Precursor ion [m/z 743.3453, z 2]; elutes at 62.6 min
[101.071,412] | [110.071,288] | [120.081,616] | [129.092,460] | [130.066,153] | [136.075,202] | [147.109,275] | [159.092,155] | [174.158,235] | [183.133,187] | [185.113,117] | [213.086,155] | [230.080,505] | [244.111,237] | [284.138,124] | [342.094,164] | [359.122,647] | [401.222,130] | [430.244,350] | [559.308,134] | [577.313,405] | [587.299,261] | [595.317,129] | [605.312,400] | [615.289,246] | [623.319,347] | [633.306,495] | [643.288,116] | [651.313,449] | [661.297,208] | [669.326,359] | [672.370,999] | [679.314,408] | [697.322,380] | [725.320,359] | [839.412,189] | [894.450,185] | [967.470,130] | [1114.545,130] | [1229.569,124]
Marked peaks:
430.244 → y3
577.313 → y4
839.412 → y6
967.470 → y7
1114.545 → y8
1229.569 → y9
615.289 → y9(2+)
679.314 → y10(2+)
559.308 → y4-H2O
101.071 → a2
120.081 → Imm-F
159.092 → Imm-W
Suggested sequence: GAQDFQFDFPWK
Match confidence: 99%
Formula: C72H92N16O19 | Monoisotopic mass: 1484.6725 Da | Precursor error: +2.4 ppm | Measured neutral mass: 1484.676 Da | Order not shown by the fragments: G1-A2, F7-D8, P10-K12

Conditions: Digestion of the proteins employed trypsin.